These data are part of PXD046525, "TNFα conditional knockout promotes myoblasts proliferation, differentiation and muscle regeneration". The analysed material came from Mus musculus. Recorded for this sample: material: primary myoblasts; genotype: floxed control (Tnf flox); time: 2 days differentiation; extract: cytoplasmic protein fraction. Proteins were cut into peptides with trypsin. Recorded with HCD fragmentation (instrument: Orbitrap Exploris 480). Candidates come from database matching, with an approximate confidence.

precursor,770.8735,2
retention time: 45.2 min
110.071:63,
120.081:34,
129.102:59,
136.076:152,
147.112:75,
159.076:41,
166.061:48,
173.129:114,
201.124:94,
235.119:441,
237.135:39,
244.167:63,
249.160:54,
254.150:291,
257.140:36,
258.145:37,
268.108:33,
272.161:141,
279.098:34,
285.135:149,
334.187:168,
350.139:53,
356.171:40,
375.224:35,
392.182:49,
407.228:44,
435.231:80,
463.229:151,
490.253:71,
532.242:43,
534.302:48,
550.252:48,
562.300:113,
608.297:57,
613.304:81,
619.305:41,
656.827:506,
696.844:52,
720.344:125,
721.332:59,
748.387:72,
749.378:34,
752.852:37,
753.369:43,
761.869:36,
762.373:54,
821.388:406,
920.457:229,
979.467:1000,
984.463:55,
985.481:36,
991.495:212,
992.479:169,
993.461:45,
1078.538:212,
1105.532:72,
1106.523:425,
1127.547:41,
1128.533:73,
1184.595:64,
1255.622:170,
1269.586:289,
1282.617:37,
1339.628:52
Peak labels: 129.102: y1-H2O, 136.076: immonium Y, 147.112: y1, 159.076: b2, 244.167: a3, 254.150: b3-H2O, 258.145: y2-H2O, 272.161: b3, 375.224: y3, 392.182: LYN(+0.98) internal, 490.253: y4, 532.242: b5-H2O, 550.252: b5, 761.869: parent-H2O^2, 762.373: parent-H2O^2 iso1, 920.457: y8, 991.495: y9, 1106.523: y10, 1269.586: y11
Peptide: ASLYN(+0.98)AVTTEDVEK (0.99)
Mods: deamidation on N5 | Molecular formula: C66H105N15O27 | Precursor error: +1.3 ppm | Backbone bonds with an ion: 8 of 13 | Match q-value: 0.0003 | Source protein: Phosphoserine aminotransferase (Psat1, Q99K85) | Location: 343-356 | Precursor neutral mass: 1539.732 Da | Order not shown by the fragments: A1-S2, V7-E10, V12-E13